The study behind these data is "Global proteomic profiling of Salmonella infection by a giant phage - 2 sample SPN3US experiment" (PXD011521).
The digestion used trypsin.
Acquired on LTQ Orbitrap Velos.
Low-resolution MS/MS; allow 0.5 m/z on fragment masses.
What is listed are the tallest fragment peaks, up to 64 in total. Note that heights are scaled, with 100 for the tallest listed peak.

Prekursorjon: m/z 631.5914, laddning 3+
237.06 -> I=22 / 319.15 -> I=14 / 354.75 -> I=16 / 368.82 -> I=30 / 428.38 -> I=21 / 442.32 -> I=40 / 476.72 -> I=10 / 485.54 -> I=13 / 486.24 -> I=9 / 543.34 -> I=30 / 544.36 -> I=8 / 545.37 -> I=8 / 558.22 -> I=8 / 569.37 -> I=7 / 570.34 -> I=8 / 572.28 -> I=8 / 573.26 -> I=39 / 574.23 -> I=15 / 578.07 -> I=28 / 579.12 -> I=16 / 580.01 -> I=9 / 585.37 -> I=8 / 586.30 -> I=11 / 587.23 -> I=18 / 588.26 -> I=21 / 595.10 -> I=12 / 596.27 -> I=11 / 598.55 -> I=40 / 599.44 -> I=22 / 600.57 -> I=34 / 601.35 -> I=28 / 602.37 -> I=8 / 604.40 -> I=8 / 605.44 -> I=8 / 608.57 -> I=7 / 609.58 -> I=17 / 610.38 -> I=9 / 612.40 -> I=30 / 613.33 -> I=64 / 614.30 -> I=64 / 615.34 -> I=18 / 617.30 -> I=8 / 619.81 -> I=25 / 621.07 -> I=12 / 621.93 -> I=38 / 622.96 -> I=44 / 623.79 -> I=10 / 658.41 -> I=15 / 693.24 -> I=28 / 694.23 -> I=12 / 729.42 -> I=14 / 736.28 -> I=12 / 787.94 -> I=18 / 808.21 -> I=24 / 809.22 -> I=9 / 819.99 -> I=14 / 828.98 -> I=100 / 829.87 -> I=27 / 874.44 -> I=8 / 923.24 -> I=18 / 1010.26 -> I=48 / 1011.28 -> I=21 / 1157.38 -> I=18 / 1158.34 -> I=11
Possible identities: {"VHAQHYFSDDN[Deamidated]GSDGDK": "98%"}
Molecular formula: C79H109N23O32; Calculated monoisotopic mass: 1891.7609 Da; Intensity explained: 50%; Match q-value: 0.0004
Matched peaks:
ion	m/z
b2	237.06
y3	319.15
b6++	368.82
b7++	442.32
b8-H2O++	476.72
b8++	485.54
b9++	543.34
y11-H2O++	570.34
b5	573.26
b5 13C	574.23
y6	578.07
y16+++	598.55
b10++	600.57
b11++	658.41
y7	693.24
y7 13C	694.23
y13++	729.42
b6	736.28
b14++	787.94
y8	808.21
y8 13C	809.22
y15++	828.98
y9	923.24
y10	1010.26
y10 13C	1011.28
y11	1157.38
y11 13C	1158.34